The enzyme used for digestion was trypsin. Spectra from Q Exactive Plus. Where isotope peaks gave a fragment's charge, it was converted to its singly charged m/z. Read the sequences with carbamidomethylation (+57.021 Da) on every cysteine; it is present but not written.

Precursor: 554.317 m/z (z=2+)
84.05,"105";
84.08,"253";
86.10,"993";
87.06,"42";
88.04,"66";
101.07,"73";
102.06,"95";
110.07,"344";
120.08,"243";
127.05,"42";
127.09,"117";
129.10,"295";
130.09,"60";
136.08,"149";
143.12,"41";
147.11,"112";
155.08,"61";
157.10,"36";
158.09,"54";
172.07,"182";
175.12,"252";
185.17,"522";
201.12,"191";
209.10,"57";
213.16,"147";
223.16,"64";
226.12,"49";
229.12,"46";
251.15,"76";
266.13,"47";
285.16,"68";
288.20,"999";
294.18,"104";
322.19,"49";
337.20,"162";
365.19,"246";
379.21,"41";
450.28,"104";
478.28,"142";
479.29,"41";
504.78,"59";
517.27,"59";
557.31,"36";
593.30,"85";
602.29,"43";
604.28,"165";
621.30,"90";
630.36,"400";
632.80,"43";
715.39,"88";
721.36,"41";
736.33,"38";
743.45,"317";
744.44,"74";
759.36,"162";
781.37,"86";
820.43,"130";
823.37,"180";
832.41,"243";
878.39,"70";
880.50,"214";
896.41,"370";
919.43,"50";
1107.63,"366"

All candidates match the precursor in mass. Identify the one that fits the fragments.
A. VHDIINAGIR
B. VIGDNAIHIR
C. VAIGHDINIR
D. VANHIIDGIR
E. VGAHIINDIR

E

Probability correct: 99%
Matched peaks:
ion	m/z
imm(L/I)	86.10
imm(N)	87.06
imm(D)	88.04
imm(H)	110.07
a2	129.10
b2	157.10
y1-NH3	158.09
y1	175.12
int DI-CO	201.12
int AH	209.10
int HI-CO	223.16
int DI	229.12
int HI	251.15
int GAH	266.13
y2	288.20
int AHI	322.19
a4	337.20
b4	365.19
a5	450.28
b5	478.28
y9^2	504.78
y4	517.27
y5	630.36
y6	743.45
b8	820.43
y7	880.50
parent	1107.63